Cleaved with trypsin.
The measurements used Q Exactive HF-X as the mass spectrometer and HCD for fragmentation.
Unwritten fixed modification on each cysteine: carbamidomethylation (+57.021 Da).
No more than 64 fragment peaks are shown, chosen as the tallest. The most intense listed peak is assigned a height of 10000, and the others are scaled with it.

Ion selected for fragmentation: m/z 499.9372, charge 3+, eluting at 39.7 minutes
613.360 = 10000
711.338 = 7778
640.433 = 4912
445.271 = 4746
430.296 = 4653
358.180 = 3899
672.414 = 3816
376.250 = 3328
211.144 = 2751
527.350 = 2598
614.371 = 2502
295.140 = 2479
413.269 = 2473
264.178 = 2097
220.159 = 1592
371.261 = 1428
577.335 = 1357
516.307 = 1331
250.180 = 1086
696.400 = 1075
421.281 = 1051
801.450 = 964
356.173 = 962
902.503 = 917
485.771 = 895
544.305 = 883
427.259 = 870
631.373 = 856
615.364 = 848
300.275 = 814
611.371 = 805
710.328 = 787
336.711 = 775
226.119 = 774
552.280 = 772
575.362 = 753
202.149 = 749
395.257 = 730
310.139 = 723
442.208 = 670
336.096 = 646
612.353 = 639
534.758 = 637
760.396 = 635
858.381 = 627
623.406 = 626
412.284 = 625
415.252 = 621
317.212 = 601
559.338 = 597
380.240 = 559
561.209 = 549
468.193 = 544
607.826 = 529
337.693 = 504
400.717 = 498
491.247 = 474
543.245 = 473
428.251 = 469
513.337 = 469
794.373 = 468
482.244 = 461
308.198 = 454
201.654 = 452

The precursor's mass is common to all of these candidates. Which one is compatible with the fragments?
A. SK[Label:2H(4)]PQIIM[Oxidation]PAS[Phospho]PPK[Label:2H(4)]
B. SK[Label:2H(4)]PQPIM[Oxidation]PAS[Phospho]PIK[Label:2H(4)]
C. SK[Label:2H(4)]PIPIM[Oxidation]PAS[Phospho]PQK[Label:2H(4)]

Result: C, SK[Label:2H(4)]PIPIM[Oxidation]PAS[Phospho]PQK[Label:2H(4)].

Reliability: 99%
Interpreted peaks: y3+ (376.250) | y4+ (543.245) | y6+ (711.338) | y6++ (356.173) | y7+ (858.381) | y9++ (534.758) | b2+ (220.159) | b3+ (317.212) | b4+ (430.296) | b5+ (527.350) | b5++ (264.178) | b6+ (640.433) | y4-H3PO4+ (445.271) | y5-H3PO4+ (516.307) | y6-H3PO4+ (613.360) | y7-H3PO4+ (760.396) | y7-CH4SO+ (794.373) | y9-H3PO4++ (485.771) | b2-H2O+ (202.149) | b4-H2O+ (412.284) | b4-NH3+ (413.269) | b6-NH3+ (623.406) | PI internal (211.144) | PQ internal (226.119) | PIP internal (308.198) | PAS[Phospho] internal (336.096) | PIM[Oxidation] internal (358.180) | PIPI internal (421.281) | PAS[Phospho]PQ internal (561.209)